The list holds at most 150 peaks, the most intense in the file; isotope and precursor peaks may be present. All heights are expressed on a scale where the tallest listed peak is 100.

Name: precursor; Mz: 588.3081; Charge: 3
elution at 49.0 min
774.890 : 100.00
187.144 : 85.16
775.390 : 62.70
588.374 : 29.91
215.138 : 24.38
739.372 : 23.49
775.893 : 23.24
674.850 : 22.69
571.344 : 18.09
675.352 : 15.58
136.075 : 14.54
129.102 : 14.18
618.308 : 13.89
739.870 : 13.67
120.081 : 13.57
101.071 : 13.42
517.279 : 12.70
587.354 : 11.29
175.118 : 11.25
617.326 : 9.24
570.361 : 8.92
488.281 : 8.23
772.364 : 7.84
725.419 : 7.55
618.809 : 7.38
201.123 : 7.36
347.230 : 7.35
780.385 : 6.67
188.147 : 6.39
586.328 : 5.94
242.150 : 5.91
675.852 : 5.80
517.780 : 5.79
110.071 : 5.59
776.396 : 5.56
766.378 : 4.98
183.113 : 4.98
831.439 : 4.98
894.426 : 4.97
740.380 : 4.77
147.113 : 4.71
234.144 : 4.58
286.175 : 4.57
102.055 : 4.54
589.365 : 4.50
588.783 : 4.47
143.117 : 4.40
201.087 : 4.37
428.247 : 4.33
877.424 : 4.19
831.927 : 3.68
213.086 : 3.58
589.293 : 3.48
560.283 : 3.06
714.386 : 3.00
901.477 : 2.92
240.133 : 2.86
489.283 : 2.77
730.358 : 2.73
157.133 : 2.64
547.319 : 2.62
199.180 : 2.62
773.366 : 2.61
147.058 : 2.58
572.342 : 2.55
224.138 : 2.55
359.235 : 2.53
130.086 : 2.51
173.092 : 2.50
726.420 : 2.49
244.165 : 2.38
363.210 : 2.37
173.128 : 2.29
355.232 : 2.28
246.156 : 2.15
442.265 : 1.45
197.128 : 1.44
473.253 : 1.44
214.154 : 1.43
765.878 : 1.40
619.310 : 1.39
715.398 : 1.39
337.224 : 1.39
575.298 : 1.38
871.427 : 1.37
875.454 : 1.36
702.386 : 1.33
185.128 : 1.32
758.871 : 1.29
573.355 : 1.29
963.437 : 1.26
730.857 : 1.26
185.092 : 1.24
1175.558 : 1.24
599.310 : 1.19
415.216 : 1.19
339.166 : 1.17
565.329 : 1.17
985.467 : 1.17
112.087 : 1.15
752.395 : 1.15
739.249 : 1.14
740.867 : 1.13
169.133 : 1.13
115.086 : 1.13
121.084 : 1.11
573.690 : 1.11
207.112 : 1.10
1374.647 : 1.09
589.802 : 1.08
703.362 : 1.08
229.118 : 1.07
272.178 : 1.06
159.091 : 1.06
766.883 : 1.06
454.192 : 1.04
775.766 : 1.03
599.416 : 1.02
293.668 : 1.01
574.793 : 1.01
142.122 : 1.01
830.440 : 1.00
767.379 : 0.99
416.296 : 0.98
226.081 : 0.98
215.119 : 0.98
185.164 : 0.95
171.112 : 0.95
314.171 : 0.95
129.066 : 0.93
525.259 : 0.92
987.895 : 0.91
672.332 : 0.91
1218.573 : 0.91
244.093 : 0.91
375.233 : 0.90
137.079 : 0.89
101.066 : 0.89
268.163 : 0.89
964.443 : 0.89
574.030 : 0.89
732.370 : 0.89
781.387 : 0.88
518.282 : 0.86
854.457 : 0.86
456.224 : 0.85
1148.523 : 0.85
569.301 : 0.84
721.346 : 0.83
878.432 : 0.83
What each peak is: 175.12 y1; 375.23 y3; 586.33 y5; 293.67 y5^2; 714.39 y7; 517.28 y9^2; 574.79 y10^2; 618.31 y11^2; 674.85 y12^2; 739.37 y13^2; 774.89 y14^2; 831.44 y15^2; 215.14 b2; 286.18 b3; 415.22 b4; 730.36 b7; 569.30 y5-NH3; 1218.57 y11-NH3; 765.88 y14-H2O^2; 766.38 y14-NH3^2; 197.13 b2-H2O; 268.16 b3-H2O; 187.14 a2; 101.07 int(GA-CO); 129.07 int(GA); 157.13 int(LA-CO); 173.09 int(AE-CO); 173.13 int(IS-CO); 183.11 int(IS-H2O); 185.13 int(LA); 201.09 int(AE); 201.12 int(IS); 314.17 int(LAE); 102.06 E immonium; 112.09 R-NH3 immonium; 136.08 Y immonium; 137.08 Y immonium 13C; 188.15 a2 13C; 517.78 y9^2 13C; 518.28 y9^2 13C2; 575.30 y10^2 13C; 618.81 y11^2 13C; 619.31 y11^2 13C2; 675.35 y12^2 13C; 675.85 y12^2 13C2; 739.87 y13^2 13C; 766.88 y14-NH3^2 13C; 767.38 y14-NH3^2 13C2; 775.39 y14^2 13C; 775.89 y14^2 13C2; 776.40 y14^2 13C3
Sequence: TLAEISDRYGAPNLSR, firm
Mods: none
Matched intensity: 64%
Protein match: DPY30 domain-containing protein 1 (DYDC1, Q8WWB3)
Position in protein: 142-157
Organism: Homo sapiens

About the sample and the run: Species of origin: Homo sapiens. Experimental condition: material: ejaculated spermatozoa. Enzyme used for proteolysis: trypsin. These are HCD spectra.